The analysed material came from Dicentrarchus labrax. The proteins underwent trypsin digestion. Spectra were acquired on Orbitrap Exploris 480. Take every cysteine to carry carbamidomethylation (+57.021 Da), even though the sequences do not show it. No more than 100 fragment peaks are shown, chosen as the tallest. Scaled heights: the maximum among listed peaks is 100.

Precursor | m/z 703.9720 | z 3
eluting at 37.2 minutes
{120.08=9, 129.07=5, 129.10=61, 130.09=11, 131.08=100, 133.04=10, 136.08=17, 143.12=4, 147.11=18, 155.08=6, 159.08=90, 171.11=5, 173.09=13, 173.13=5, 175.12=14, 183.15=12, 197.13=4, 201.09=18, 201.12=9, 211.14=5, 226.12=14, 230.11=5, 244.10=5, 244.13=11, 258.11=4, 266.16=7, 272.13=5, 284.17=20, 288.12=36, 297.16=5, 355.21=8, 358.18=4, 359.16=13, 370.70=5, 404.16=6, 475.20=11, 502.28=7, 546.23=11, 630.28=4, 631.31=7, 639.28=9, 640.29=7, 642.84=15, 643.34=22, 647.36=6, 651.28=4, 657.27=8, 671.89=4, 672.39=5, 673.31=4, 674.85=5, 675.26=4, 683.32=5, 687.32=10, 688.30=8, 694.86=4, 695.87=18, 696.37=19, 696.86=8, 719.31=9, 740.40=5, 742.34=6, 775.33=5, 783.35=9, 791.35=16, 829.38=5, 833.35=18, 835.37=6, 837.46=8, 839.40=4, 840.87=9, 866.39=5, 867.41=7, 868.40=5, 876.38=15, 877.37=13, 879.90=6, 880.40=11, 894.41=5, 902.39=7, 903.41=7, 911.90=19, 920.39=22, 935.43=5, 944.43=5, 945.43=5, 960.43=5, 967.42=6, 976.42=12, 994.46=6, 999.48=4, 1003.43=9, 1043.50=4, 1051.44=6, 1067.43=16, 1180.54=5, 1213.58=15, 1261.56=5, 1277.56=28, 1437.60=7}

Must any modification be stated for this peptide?
Yes, record oxidation on M11.

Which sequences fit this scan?
SAEAADKCPLM[+15.9949]ECEFAHK (confident, 99%)

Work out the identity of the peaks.
131.08 is a(2) | 159.08 is b(2) | 129.10 is y(1)-H2O | 288.12 is b(3) | 1277.56 is y(10) | 920.39 is y(7) | 284.17 is y(2) | 911.90 is y(15)^2 | 201.09 is internal AE | 147.11 is y(1) | 833.35 is b(8) | 791.35 is y(6) | 1067.43 is y(8) | 876.38 is y(14)^2 | 359.16 is b(4) | 173.09 is internal AE-CO | 183.15 is internal PL-CO | 976.42 is y(16)^2 | 244.13 is internal DK | 130.09 is y(1)-NH3 | 475.20 is internal ADKC | 880.40 is y(15)-CH4SO^2 iso1 | 133.04 is C(cam) immonium | 1003.43 is y(17)-NH3^2 | 120.08 is F immonium | 840.87 is y(13)^2 | 783.35 is y(12)^2 | 719.31 is y(11)^2 | 355.21 is y(3) | 902.39 is y(7)-H2O | 502.28 is y(4) | 266.16 is y(2)-H2O | 1437.60 is y(11) | 879.90 is y(15)-CH4SO^2 | 404.16 is internal DKC | 967.42 is y(16)-H2O^2 | 211.14 is internal PL | 272.13 is internal AEA | 673.31 is b(7) | 258.11 is internal AAD | 358.18 is internal PLM[+15.9949] | 651.28 is b(12)-H2O^2 | 630.28 is y(10)-H2O^2

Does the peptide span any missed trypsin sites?
The sequence shows 1: after K7.

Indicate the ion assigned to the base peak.
At m/z 131.08 the ion is a(2), which denotes the first 2 residues (SA), charge 1+, minus CO.